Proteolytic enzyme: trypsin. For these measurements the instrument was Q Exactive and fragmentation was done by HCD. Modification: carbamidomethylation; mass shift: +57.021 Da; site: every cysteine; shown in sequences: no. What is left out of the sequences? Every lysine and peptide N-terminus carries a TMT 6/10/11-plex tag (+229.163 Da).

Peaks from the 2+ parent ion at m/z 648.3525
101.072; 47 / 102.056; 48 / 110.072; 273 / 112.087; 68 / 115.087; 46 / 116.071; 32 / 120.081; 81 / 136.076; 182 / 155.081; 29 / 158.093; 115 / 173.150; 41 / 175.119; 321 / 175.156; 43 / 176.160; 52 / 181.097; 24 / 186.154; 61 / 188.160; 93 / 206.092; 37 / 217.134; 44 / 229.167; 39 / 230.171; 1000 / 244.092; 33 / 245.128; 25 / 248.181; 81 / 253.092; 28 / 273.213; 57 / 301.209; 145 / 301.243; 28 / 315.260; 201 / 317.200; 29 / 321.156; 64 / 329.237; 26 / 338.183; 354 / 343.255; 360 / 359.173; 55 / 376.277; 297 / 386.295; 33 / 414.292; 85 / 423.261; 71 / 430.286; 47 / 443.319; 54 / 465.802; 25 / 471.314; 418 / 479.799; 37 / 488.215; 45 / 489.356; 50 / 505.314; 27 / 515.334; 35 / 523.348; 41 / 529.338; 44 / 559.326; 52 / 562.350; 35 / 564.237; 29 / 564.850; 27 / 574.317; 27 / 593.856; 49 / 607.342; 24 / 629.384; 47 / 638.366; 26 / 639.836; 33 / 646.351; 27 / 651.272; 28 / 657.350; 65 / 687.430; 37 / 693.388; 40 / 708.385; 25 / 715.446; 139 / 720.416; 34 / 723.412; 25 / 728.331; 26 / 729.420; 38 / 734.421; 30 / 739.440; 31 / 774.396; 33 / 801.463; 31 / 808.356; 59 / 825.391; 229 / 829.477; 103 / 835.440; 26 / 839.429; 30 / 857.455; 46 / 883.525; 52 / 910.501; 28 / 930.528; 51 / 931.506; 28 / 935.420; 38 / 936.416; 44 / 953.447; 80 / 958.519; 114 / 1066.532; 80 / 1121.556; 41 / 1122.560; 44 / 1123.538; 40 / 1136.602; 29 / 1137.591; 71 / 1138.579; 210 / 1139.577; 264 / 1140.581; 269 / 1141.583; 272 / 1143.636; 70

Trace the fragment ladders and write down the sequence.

Since the precursor at m/z 648.3525 has charge 2+, its neutral mass is 1294.690 Da.

For the y series, read from the C-terminus and start from water plus a proton (19.018):
y1 175.119: +156.101 = R
y2 338.183: +163.064 = Y
y ion 728.331: +390.148 = an unresolved gap
y ion 825.391: +97.060 = P
y ion 953.447: +128.056 = Q
Delta (MH+ - last y): 342.25 = L/I with the terminal +229.16

Reading from the N-terminal end, the b series starts at a proton (1.007):
b1 343.255: +342.248 = L/I with the terminal +229.16
b2 471.314: +128.059 = Q
b ion 829.477: +358.163 = an unresolved gap
b ion 958.519: +129.042 = E
MH+ less water exceeds the last b ion by 319.17, corresponding to perhaps R + Y (order unknown)

From b 829.477, y 728.331 and the neutral mass: 261.10 = perhaps F + N (order unknown)

The steps fix LQP[gap 261.10]EYR, where a mass stands for residues that they leave open. L stands for leucine or isoleucine, which have the same mass.

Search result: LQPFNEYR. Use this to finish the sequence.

FN accounts for the 261.10 gap (calc. 261.111).
Peptide mass: 1294.687 Da (calculated).

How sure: 99%
Peak identities:
- imm. Q, 101.072
- imm. E, 102.056
- imm. R-NH3, 112.087
- imm. F, 120.081
- imm. Y, 136.076
- y1-NH3, 158.093
- y1, 175.119
- cleaved tag, 230.171
- a1, 315.260
- y2-NH3, 321.156
- y2, 338.183
- b1, 343.255
- int. PFN, 359.173
- a2, 443.319
- b2, 471.314
- int. PFNE, 488.215
- y4-NH3, 564.237
- prec-NH3++, 639.836
- y5, 728.331
- y6-NH3, 808.356
- y6, 825.391
- b5, 829.477
- a6, 930.528
- y7-NH3, 936.416
- y7, 953.447
- b6, 958.519